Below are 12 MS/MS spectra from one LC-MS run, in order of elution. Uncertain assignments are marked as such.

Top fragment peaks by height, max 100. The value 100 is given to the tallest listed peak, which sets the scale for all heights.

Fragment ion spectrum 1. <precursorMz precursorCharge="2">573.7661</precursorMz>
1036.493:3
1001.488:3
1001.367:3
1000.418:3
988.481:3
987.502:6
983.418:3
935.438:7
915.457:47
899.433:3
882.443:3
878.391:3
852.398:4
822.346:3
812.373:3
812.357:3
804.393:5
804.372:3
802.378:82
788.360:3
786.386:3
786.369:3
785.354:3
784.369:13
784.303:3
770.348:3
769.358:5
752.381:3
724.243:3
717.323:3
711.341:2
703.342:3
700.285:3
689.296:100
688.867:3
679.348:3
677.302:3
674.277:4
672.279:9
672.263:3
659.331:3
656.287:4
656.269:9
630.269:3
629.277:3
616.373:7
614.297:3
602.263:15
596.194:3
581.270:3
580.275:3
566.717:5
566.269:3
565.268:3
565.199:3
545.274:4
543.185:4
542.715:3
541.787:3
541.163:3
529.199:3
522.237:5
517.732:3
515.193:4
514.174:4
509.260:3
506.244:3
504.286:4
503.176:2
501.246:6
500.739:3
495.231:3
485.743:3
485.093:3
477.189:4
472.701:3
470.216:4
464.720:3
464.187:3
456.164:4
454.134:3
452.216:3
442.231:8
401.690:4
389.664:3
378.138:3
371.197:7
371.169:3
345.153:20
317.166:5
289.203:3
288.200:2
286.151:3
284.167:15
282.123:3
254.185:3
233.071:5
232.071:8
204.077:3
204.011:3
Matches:
1) C[+57.0215]ALLSC[+57.0215]ASHK - 0.99
Explained intensity: 54%
Precursor neutral mass: 1145.518 Da
Ions assigned:
- a2, 204.077
- b2, 232.071
- y2, 284.167
- b3, 345.153
- y3, 371.197
- y7^2+, 401.690
- y4, 442.231
- b5, 545.274
- y5, 602.263
- y6-NH3, 672.263
- y6, 689.296
- y7-H2O, 784.369
- y7-NH3, 785.354
- y7, 802.378
- y8, 915.457
- b9, 1000.418

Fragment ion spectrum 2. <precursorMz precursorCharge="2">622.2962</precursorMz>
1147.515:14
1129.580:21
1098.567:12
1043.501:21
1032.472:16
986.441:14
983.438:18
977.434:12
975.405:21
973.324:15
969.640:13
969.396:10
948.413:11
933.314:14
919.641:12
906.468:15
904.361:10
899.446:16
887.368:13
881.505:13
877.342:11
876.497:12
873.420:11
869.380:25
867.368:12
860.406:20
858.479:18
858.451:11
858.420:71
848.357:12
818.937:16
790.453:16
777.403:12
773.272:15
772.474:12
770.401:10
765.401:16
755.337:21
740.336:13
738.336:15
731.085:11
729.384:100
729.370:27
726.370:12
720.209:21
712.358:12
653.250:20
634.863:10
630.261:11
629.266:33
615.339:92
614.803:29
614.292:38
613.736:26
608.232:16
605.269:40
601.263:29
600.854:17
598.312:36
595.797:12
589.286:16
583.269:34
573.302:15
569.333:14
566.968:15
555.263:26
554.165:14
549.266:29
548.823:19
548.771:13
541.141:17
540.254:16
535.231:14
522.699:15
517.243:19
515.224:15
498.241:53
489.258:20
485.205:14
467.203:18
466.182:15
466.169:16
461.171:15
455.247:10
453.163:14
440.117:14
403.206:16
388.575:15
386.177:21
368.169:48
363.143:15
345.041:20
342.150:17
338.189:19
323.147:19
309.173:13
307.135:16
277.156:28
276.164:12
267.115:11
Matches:
1) FTHENPLETR - 0.99
Explained intensity: 28%
Precursor neutral mass: 1242.578 Da
Ions assigned:
- y2, 276.164
- b3-H2O, 368.169
- b3, 386.177
- y8^2+, 498.241
- b4, 515.224
- y9-NH3^2+, 540.254
- y9^2+, 548.771
- y5-NH3, 598.312
- a5, 601.263
- y5, 615.339
- b5, 629.266
- y6-NH3, 712.358
- y6, 729.384
- y7, 858.420

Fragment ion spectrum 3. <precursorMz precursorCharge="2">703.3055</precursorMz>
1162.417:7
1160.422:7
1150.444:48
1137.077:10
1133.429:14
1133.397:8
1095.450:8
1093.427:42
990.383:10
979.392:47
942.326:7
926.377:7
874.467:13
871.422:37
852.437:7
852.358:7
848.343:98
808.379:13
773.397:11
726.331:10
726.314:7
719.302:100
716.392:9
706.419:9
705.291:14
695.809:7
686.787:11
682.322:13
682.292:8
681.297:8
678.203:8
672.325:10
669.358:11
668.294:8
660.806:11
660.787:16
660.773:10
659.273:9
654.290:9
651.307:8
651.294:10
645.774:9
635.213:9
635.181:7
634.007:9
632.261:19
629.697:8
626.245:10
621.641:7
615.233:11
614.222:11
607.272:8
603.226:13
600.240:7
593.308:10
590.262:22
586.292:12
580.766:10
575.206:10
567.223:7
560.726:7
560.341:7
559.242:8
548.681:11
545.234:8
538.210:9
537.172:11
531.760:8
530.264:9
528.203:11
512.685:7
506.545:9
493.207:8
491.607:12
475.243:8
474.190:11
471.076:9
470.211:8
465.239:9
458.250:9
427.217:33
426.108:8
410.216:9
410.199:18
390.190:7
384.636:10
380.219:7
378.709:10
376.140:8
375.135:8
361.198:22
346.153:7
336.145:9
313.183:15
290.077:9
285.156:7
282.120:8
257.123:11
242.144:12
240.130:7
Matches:
1) AALGNMEEDNWR - 0.99
Explained intensity: 35%
Precursor neutral mass: 1404.596 Da
Ions assigned:
- b4, 313.183
- y2, 361.198
- b5-NH3, 410.199
- y8-H2O^2+, 538.210
- y4, 590.262
- y10^2+, 632.261
- y11-NH3^2+, 659.273
- y5, 719.302
- y6, 848.343
- y7, 979.392
- y8, 1093.427
- y9-NH3, 1133.429
- y9, 1150.444

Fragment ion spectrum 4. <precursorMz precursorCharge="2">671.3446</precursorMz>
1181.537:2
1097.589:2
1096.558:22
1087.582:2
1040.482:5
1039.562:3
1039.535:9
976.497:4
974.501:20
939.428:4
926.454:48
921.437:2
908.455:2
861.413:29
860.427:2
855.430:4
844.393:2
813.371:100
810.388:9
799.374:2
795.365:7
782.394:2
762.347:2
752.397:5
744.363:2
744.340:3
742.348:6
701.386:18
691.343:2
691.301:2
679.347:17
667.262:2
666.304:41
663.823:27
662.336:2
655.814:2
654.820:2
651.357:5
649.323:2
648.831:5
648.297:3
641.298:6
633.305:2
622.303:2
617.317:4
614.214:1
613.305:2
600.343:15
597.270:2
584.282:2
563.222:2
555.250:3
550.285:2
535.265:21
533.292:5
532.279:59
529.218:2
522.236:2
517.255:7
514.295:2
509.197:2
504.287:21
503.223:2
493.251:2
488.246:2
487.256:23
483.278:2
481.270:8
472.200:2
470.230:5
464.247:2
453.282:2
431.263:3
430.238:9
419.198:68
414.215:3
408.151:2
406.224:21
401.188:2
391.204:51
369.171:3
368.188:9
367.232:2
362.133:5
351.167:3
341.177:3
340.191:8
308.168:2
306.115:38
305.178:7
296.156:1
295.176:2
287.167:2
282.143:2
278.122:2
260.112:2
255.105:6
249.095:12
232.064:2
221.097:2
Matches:
1) NT[-18.0106]GIIC[+57.0215]TIGPASR - 0.85
2) anything else - 0.15
Explained intensity: 20%
Precursor neutral mass: 1340.675 Da
Ions assigned:
- b3, 255.105
- a4, 340.191
- b4-NH3, 351.167
- b4, 368.188
- y4, 430.238
- b5-NH3, 464.247
- y5-NH3, 470.230
- b5, 481.270
- y5, 487.256
- y6, 600.343
- a6, 613.305
- b6, 641.298
- parent-H2O^2+, 662.336
- y7, 701.386
- b7, 742.348
- y8-NH3, 844.393
- b8, 855.430
- y8, 861.413
- y9, 974.501
- y10, 1087.582

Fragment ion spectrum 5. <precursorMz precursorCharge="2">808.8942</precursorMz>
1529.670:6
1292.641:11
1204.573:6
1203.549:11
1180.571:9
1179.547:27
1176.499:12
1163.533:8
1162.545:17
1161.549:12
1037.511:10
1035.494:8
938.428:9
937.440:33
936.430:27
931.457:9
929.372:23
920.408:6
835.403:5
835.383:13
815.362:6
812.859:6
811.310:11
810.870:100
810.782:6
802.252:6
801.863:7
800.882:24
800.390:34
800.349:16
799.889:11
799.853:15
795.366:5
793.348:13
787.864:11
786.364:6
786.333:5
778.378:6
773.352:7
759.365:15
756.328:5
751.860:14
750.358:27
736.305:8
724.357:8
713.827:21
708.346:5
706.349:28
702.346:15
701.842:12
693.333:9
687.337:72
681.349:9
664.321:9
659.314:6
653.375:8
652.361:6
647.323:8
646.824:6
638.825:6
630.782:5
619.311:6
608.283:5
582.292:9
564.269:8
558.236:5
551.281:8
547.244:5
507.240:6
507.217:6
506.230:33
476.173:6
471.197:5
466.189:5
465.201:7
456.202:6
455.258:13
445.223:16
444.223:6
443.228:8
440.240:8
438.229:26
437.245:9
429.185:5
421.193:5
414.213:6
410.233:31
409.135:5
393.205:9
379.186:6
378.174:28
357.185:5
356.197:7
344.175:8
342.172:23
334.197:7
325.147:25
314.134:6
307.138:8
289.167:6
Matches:
1) VN[-17.0265]QIGSVTESLQAC[+57.0215]K - 0.35
2) VNQ[-17.0265]IGSVTESLQAC[+57.0215]K - 0.35
3) VNQ[-17.0265]IGSVTESIQAC[+57.0215]K - 0.05
4) anything else - 0.25
Precursor neutral mass: 1615.774 Da
Ions assigned, assuming the first:
- y2, 307.138
- b3, 325.147
- y3, 378.174
- a4, 410.233
- b4, 438.229
- y4, 506.230
- b6-H2O, 564.269
- b6, 582.292
- y5, 619.311
- y12^2+, 646.824
- y12^2+ 13C, 647.323
- b7-NH3, 664.321
- b7, 681.349
- y13-H2O^2+, 701.842
- y13-NH3^2+, 702.346
- y6, 706.349
- y14-H2O^2+, 750.358
- y14^2+, 759.365
- parent-H2O^2+, 799.889
- parent-NH3^2+, 800.390
- y7, 835.403
- y8, 936.430
- y9, 1035.494
- y11-H2O, 1161.549
- y11-NH3, 1162.545
- y11, 1179.547
- y12, 1292.641

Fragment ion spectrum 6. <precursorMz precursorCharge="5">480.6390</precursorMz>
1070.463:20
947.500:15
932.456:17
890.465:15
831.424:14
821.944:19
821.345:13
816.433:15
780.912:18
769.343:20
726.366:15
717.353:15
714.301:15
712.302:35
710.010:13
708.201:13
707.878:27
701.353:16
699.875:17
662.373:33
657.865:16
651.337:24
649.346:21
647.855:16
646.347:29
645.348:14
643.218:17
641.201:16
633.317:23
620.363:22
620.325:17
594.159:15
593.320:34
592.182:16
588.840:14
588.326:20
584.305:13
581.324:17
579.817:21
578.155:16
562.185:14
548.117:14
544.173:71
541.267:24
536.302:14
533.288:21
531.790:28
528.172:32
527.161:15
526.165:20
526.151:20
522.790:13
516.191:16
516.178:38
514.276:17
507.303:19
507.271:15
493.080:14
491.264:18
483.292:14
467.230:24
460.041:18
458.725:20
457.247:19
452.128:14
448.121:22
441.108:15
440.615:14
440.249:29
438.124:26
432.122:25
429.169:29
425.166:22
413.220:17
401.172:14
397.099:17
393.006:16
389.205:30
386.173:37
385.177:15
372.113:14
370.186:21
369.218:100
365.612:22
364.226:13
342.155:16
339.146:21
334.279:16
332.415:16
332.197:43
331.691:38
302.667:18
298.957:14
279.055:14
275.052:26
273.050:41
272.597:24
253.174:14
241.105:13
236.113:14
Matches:
1) C[+39.9949]EDRPVVFTHLLTADHRPPR - 0.40
2) anything else - 0.60
Precursor neutral mass: 2398.159 Da
Ions assigned:
- b2, 273.050
- y5^2+, 331.691
- y3, 369.218
- y6^2+, 389.205
- EDR internal, 401.172
- a4, 516.178
- b4-H2O, 526.165
- y9^2+, 531.790
- b4, 544.173
- y10-NH3^2+, 579.817
- y10^2+, 588.326
- y5-NH3, 645.348
- y11-H2O^2+, 647.855
- y5, 662.373
- b18^3+, 710.010
- y13^2+, 780.912
- b7-H2O, 821.345
- y14-NH3^2+, 821.944
- y8-NH3, 932.456

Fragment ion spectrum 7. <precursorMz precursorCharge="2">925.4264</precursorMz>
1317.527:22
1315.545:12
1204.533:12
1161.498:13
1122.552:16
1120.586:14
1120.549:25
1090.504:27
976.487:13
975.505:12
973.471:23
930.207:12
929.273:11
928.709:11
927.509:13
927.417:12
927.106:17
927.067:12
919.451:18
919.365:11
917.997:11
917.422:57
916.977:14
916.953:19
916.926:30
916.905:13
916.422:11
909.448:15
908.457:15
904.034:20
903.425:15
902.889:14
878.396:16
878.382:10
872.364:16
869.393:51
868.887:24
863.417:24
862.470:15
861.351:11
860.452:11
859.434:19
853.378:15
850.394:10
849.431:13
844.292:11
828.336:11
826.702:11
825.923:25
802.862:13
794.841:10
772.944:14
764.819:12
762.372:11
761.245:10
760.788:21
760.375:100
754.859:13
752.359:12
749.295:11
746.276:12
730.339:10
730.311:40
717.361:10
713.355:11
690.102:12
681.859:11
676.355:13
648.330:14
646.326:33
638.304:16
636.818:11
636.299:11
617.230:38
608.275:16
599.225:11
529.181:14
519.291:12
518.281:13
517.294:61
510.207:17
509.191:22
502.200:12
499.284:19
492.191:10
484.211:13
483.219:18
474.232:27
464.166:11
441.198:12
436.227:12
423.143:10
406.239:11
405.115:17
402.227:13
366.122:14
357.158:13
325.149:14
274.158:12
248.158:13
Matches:
1) INNN[+0.9840]C[+57.0215]IFNVNEPATTK - 0.35
2) IN[+0.9840]NNC[+57.0215]IFNVNEPATTK - 0.20
3) INN[+0.9840]NC[+57.0215]IFNVNEPATTK - 0.15
4) anything else - 0.30
Precursor neutral mass: 1848.838 Da
Ions assigned, assuming the first:
- y2, 248.158
- b3-NH3, 325.149
- y4-H2O, 402.227
- y5-H2O, 499.284
- y5, 517.294
- b5-H2O, 599.225
- b5, 617.230
- y6, 646.326
- b6, 730.311
- y13^2+, 754.859
- y7, 760.375
- y14-H2O^2+, 802.862
- y8, 859.434
- y15^2+, 868.887
- parent-H2O^2+, 916.422
- parent-NH3^2+, 916.926
- parent-NH3^2+ 13C, 917.422
- y9, 973.471
- b9, 1090.504
- y10, 1120.549
- b10, 1204.533
- b11-H2O, 1315.545

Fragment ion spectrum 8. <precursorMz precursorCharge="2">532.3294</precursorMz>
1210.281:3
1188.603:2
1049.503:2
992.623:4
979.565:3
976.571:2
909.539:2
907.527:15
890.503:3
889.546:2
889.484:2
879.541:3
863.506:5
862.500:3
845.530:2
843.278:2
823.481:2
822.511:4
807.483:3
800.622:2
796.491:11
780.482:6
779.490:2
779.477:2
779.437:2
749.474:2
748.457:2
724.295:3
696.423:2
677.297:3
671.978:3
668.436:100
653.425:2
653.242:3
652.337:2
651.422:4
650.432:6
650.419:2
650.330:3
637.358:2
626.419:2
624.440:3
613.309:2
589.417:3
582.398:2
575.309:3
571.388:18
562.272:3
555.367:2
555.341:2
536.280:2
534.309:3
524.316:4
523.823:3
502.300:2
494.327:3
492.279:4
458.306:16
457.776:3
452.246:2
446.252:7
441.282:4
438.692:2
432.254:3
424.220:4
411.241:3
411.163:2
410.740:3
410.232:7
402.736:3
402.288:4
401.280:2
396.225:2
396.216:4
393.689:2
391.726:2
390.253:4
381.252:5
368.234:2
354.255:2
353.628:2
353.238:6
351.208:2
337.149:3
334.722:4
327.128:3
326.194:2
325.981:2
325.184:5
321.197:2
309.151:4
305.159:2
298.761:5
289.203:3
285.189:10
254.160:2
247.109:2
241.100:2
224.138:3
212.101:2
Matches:
1) ALT[-18.0106]QPLGLLR - 0.90
Explained intensity: 44%
Precursor neutral mass: 1062.644 Da
Ions assigned:
- T[-18.0106]Q internal, 212.101
- T[-18.0106]QP internal, 309.151
- LT[-18.0106]Q internal, 325.184
- y6^2+, 334.722
- b4, 396.225
- y3, 401.280
- y4-NH3, 441.282
- y4, 458.306
- PLGLL internal, 494.327
- parent-NH3^2+, 523.823
- y5, 571.388
- y6-NH3, 651.422
- y6, 668.436
- y7-NH3, 779.477
- y7, 796.491
- y8-NH3, 862.500
- y8, 879.541
- b9, 889.546
- y9, 992.623

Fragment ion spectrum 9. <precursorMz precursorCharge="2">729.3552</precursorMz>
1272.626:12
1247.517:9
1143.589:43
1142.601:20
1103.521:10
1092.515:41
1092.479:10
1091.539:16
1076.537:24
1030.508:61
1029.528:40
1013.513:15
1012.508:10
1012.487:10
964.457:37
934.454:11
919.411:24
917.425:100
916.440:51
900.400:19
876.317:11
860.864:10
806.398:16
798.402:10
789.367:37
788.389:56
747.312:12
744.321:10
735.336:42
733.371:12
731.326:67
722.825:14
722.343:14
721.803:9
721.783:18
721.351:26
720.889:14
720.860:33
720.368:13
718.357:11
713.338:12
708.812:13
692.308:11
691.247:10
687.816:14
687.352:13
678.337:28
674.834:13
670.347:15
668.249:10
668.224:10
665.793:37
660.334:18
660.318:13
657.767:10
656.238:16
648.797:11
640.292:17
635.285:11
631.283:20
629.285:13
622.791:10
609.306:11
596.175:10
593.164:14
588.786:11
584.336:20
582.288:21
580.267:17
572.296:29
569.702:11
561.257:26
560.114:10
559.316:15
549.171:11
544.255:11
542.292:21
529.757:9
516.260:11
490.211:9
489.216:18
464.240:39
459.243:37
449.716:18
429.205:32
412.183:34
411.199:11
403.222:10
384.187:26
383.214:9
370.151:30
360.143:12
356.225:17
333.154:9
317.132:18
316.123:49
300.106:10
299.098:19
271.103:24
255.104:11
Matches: not identified
Precursor neutral mass: 1456.696 Da

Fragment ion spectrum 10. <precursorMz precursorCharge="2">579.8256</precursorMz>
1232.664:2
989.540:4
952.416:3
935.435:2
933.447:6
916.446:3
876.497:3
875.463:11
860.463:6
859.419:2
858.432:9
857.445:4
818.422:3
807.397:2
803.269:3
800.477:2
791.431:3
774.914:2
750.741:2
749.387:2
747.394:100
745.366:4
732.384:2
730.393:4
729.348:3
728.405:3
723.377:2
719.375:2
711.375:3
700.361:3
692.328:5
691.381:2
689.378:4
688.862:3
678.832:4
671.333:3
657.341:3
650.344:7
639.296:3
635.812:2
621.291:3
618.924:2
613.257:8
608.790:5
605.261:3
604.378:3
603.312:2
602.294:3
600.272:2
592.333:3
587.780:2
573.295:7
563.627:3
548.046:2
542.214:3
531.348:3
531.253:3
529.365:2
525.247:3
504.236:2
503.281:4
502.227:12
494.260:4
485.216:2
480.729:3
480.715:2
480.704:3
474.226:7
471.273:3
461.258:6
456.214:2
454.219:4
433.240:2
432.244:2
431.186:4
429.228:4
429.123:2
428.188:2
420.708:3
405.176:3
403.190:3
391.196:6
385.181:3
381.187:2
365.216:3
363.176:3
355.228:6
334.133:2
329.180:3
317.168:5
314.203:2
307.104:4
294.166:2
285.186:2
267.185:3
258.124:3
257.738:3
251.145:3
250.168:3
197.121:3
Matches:
1) GLLQPFADAVK - 0.99
Explained intensity: 37%
Precursor neutral mass: 1157.637 Da
Ions assigned:
- y6-NH3^2+, 317.168
- FADA internal, 405.176
- y8-H2O^2+, 429.228
- y4, 432.244
- PFADA internal, 502.227
- y5, 503.281
- y6, 650.344
- y7, 747.394
- y8-H2O, 857.445
- y8-NH3, 858.432
- y8, 875.463

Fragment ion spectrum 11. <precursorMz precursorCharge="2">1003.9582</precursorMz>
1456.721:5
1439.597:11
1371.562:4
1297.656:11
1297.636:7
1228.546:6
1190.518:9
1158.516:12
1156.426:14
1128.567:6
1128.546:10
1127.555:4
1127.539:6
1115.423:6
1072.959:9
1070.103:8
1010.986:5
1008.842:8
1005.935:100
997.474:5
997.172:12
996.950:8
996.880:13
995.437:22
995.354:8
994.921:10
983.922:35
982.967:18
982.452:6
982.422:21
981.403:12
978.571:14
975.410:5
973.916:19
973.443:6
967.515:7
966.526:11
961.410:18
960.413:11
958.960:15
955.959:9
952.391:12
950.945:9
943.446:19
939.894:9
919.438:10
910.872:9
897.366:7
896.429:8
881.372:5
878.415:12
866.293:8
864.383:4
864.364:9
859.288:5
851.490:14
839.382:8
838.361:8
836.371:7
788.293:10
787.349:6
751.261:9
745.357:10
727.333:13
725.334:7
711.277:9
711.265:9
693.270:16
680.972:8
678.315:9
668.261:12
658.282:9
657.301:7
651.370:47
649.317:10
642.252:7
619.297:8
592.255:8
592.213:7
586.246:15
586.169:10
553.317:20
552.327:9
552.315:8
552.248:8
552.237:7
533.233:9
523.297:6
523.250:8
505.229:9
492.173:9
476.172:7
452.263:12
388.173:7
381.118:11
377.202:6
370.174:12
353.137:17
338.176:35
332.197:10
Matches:
1) ESK[+43.0058]YC[+57.0215]GLC[+57.0215]DSIVTIYR - 0.60
2) [+43.0058]-ESKYC[+57.0215]GLC[+57.0215]DSIVTIYR - 0.20
3) anything else - 0.20
Precursor neutral mass: 2005.902 Da
Ions assigned, assuming the first:
- y2, 338.176
- b3-H2O, 370.174
- b3, 388.173
- b4-H2O, 533.233
- y4, 552.315
- y5, 651.370
- b5-H2O, 693.270
- b5, 711.277
- b6-NH3, 751.261
- y7, 851.490
- b7-NH3, 864.364
- b7, 881.372
- y8, 966.526
- parent-NH3^2+, 995.437
- b9, 1156.426
- y12, 1456.721

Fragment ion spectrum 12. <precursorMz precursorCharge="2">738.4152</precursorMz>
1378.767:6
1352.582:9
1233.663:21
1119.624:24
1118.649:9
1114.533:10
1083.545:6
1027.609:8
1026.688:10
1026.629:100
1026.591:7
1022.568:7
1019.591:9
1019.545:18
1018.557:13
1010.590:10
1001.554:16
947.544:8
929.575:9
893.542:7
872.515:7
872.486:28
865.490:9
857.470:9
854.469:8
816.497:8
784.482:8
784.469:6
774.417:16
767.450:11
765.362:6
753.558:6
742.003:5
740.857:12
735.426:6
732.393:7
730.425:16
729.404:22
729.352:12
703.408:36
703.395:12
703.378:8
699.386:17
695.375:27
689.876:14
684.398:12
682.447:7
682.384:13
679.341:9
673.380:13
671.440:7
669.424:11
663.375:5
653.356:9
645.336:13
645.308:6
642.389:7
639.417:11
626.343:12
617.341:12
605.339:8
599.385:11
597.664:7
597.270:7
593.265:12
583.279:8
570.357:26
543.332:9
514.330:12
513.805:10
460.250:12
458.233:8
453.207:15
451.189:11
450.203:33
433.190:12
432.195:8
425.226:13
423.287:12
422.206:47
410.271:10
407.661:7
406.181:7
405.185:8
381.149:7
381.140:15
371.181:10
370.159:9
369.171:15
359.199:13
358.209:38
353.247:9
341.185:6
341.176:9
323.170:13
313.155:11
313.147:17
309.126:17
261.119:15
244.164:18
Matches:
1) PNTHPLLVFVNPK - 0.99
Explained intensity: 34%
Precursor neutral mass: 1474.816 Da
Ions assigned:
- y2, 244.164
- b3, 313.147
- y3-NH3, 341.185
- y3, 358.209
- b4-H2O, 432.195
- b4-NH3, 433.190
- b4, 450.203
- FVNP internal, 458.233
- VFVN internal, 460.250
- PLLVF internal, 570.357
- PLLVFV internal, 669.424
- y6, 703.408
- parent-H2O^2+, 729.404
- y7, 816.497
- b8-H2O, 854.469
- b8, 872.486
- y8, 929.575
- b9-H2O, 1001.554
- b9, 1019.545
- y9, 1026.629
- b10, 1118.649
- y12, 1378.767

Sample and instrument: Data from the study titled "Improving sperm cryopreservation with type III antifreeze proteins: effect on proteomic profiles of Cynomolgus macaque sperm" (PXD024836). Recorded for this sample: organism: Macaca fascicularis; material: sperm. The proteins were cleaved with trypsin. The instrument in this experiment was timsTOF Pro.